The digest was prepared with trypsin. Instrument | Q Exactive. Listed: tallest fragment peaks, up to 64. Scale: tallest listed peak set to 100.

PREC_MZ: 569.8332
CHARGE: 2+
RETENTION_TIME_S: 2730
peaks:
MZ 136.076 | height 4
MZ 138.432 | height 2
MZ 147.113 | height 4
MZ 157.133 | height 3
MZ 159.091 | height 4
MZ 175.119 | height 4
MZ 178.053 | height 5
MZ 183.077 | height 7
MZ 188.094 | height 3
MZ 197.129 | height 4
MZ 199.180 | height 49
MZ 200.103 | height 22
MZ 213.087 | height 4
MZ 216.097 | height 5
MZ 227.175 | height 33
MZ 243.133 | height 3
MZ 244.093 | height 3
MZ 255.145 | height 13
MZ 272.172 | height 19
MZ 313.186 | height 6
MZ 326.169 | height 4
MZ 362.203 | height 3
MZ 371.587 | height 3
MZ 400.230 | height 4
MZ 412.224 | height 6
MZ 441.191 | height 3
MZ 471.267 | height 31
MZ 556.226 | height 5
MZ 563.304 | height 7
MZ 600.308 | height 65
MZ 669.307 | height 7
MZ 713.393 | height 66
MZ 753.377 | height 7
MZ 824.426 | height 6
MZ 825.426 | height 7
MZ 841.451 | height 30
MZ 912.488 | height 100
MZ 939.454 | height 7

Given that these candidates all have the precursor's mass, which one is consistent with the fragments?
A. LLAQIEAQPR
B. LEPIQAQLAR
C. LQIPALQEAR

A, which is LLAQIEAQPR. Compare the matched b and y ions: 9 for A, 2 for B and 1 for C.

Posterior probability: 0.99
Peak labels:
m/z 175.119: y1
m/z 199.180: a2
m/z 200.103: int AQ
m/z 227.175: b2
m/z 243.133: int IE
m/z 255.145: y2-NH3
m/z 272.172: y2
m/z 313.186: int LAQ
m/z 400.230: y3
m/z 412.224: y7-H2O^2+
m/z 471.267: y4
m/z 600.308: y5
m/z 713.393: y6
m/z 824.426: y7-NH3
m/z 841.451: y7
m/z 912.488: y8